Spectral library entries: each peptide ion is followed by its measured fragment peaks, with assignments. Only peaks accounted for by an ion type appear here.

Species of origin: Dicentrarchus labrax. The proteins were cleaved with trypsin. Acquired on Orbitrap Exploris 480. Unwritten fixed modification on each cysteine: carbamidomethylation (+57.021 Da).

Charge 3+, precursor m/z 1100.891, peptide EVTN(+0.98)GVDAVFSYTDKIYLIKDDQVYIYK
- pic 120.080 intensité 587 "imm(F)"
- pic 129.102 intensité 2875 "y_1-H2O"
- pic 130.086 intensité 624 "y_1-NH3"
- pic 136.076 intensité 2032 "imm(Y)"
- pic 147.113 intensité 1416 "y_1"
- pic 201.123 intensité 10000 "a_2"
- pic 211.108 intensité 1698 "b_2-H2O"
- pic 217.081 intensité 649 "TN(+0.98) internal"
- pic 229.118 intensité 3891 "b_2"
- pic 244.129 intensité 672 "DK internal"
- pic 272.124 intensité 699 "N(+0.98)GV internal"
- pic 274.103 intensité 1894 "TN(+0.98)G internal"
- pic 286.140 intensité 1107 "VDA internal"
- pic 310.176 intensité 3814 "y_2"
- pic 312.155 intensité 2207 "b_3-H2O"
- pic 327.167 intensité 731 "TDK-H2O internal"
- pic 330.165 intensité 830 "b_3"
- pic 345.177 intensité 1437 "TDK internal"
- pic 373.171 intensité 860 "VTN(+0.98)G internal"
- pic 387.148 intensité 1043 "N(+0.98)GVD internal"
- pic 423.261 intensité 1302 "y_3"
- pic 458.188 intensité 949 "DDQV internal"
- pic 484.204 intensité 1710 "b_5-H2O"
- pic 502.212 intensité 1014 "b_5"
- pic 583.273 intensité 875 "b_6-H2O"
- pic 586.320 intensité 2483 "y_4"
- pic 601.284 intensité 688 "b_6"
- pic 698.296 intensité 716 "b_7-H2O"
- pic 769.333 intensité 1063 "b_8-H2O"
- pic 787.351 intensité 877 "b_8"
- pic 813.453 intensité 1096 "y_6"
- pic 868.399 intensité 512 "b_9-H2O"
- pic 901.501 intensité 742 "y_14^2"
- pic 928.476 intensité 1158 "y_7"
- pic 1009.548 intensité 873 "y_16^2"
- pic 1026.485 intensité 696 "y_8-NH3"
- pic 1043.506 intensité 2038 "y_8"
- pic 1091.077 intensité 828 "y_17^2"
- pic 1091.582 intensité 1228 "y_17^2+i"
- pic 1134.600 intensité 2173 "y_18^2"
- pic 1171.602 intensité 3301 "y_9"
- pic 1208.127 intensité 4985 "y_19^2"
- pic 1257.666 intensité 2265 "y_20^2"
- pic 1284.679 intensité 2211 "y_10"
- pic 1293.200 intensité 1963 "y_21^2"
- pic 1342.185 intensité 798 "y_22-NH3^2"
- pic 1350.695 intensité 3878 "y_22^2"
- pic 1397.772 intensité 1255 "y_11"
- pic 1428.734 intensité 1293 "y_24^2"
- pic 1486.250 intensité 1803 "y_25^2"
- pic 1536.771 intensité 1913 "y_26^2"
- pic 1560.826 intensité 2442 "y_12"
- pic 1673.939 intensité 805 "y_13"
- pic 1802.007 intensité 711 "y_14"
Confidence: firm, 99%

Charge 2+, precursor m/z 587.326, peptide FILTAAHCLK
- pic 120.081 intensité 8608 "imm(F)"
- pic 129.102 intensité 3799 "y_1-H2O"
- pic 130.086 intensité 1505 "y_1-NH3"
- pic 147.113 intensité 2334 "y_1"
- pic 233.165 intensité 10000 "a_2"
- pic 260.197 intensité 516 "y_2"
- pic 261.160 intensité 4258 "b_2"
- pic 400.708 intensité 780 "y_7^2"
- pic 420.228 intensité 1259 "y_3"
- pic 457.247 intensité 1252 "y_8^2"
- pic 557.287 intensité 1482 "y_4"
- pic 699.361 intensité 2306 "y_6"
- pic 800.410 intensité 4641 "y_7"
- pic 895.479 intensité 737 "y_8-H2O"
- pic 913.494 intensité 6255 "y_8"
Confidence: firm, 99%